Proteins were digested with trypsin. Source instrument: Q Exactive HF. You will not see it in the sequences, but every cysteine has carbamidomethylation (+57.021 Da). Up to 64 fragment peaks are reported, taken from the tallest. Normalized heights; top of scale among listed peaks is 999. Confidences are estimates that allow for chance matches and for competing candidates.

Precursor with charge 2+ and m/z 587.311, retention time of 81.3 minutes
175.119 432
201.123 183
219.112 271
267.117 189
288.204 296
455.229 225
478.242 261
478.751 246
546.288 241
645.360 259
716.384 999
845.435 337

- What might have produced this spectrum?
  LSQEAVEEIR [0.99]

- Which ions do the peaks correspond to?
  175.119 y1, 201.123 b2, 288.204 y2, 478.242 y8-H2O^2+, 546.288 y4, 645.360 y5, 845.435 y7

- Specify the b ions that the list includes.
  b2.